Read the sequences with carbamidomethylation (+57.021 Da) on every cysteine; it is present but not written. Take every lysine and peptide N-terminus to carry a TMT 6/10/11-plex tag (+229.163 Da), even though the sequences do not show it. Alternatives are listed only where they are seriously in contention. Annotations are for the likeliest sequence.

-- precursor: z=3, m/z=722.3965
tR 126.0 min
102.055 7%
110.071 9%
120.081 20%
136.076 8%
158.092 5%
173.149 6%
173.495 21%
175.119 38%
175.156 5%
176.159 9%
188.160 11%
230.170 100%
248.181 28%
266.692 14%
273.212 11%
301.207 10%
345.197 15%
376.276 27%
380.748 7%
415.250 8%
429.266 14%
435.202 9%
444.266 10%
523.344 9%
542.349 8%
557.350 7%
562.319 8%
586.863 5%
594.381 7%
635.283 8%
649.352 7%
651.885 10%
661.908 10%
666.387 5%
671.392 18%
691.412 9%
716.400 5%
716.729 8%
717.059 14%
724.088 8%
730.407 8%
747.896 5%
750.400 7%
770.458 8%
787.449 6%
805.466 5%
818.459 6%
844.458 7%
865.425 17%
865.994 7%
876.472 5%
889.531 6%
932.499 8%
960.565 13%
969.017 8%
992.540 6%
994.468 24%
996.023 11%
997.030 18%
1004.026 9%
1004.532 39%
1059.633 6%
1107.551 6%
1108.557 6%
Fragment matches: 175.119: y1, 435.202: y3, 635.283: y5, 992.540: y6, 747.896: y10++, 301.207: b1, 429.266: b2, 542.349: b3, 671.392: b4, 818.459: b5, 932.499: b6, 865.994: b11++, 158.092: y1-NH3, 273.212: a1, 716.400: precursor-H2O+++, 716.729: precursor-NH3+++, 102.055: imm(E), 120.081: imm(F), 230.170: cleaved tag, 717.059: precursor-NH3+++ isotope
Candidate sequences:
  AQLEFNQIKAEMER: secure
Mods: only the fixed ones | Formula: C89[13C]8H159N23[15N]2O28S | Theoretical neutral mass: 2164.1716 Da | Mass error: -1.8 ppm | Observed mass: 2164.168 Da | Residues the ladder does not order: Q7-I8, A10-E11, M12-E13
Another precursor seems to contribute: GQFSTDELVAEVEKR (3+), giving 415.250: b2, 562.319: b3, 649.352: b4, 750.400: b5, 865.425: b6, 889.531: y5, 960.565: y6, 994.468: b7, 1059.633: y7, 1107.551: b8

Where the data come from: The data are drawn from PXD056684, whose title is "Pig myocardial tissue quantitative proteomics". Source species: Sus scrofa domesticus. The sample: strain: Large White; material: myocardial tissue. Proteolysis: trypsin. Spectra were recorded on Orbitrap Fusion using HCD fragmentation.